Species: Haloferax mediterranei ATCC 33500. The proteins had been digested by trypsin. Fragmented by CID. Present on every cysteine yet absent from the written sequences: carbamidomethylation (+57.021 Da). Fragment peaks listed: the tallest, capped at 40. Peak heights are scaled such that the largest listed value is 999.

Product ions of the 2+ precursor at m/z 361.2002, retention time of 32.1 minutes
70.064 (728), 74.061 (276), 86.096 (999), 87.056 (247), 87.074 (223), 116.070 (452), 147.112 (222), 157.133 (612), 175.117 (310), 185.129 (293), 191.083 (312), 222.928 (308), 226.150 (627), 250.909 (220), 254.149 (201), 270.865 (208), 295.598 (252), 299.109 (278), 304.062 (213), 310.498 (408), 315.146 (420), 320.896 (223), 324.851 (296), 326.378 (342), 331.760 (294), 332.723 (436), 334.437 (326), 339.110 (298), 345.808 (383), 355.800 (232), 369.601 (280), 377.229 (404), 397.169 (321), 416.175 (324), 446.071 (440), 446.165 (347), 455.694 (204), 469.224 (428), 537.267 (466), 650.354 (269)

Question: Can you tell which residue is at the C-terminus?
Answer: It is lysine (K).

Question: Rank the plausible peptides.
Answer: {"ALDAFGK": "90%"}

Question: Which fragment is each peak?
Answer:
86.096 immonium L/I
147.112 y1
157.133 a2
185.129 b2
537.267 y5
650.354 y6

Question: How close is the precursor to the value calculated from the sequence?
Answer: Theory gives m/z 361.1976; the error is then +7.2 ppm.

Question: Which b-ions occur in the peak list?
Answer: b2.

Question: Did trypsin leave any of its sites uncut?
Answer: No, none.

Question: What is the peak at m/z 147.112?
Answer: That peak, m/z 147.112, is y1: the last residue (K), charge 1+.